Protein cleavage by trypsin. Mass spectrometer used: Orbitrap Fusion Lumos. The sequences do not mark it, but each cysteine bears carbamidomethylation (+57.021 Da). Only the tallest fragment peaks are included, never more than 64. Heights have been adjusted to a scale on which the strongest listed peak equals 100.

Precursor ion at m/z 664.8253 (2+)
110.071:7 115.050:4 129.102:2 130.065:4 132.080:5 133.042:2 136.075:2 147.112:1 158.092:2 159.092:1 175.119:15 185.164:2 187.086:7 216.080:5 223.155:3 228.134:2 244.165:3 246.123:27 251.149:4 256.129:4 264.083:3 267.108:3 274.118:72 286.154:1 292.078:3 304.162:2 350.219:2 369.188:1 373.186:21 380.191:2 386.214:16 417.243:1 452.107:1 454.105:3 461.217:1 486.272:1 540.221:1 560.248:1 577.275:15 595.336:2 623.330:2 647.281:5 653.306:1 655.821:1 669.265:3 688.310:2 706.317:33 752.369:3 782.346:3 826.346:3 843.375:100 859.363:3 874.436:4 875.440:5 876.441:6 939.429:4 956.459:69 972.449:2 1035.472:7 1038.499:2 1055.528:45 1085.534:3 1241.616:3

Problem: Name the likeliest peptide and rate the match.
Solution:
1. SWVLHECLER - confident

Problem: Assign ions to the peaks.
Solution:
mz,ion
110.071,imm H
133.042,imm C(cam)
158.092,y1-NH3
159.092,imm W
175.119,y1
223.155,int. LH-CO
246.123,a2
251.149,int. LH
267.108,int. HE
274.118,b2
286.154,int. WV
304.162,y2
350.219,int. VLH
373.186,b3
380.191,int. LHE
417.243,y3
486.272,b4
540.221,int. LHEC
560.248,y4-NH3
577.275,y4
595.336,a5
623.330,b5
655.821,prec-H2O++
688.310,y5-H2O
706.317,y5
752.369,b6
826.346,y6-NH3
843.375,y6
939.429,y7-NH3
956.459,y7
1038.499,y8-NH3
1055.528,y8
1241.616,y9

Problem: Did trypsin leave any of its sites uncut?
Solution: No missed cleavages.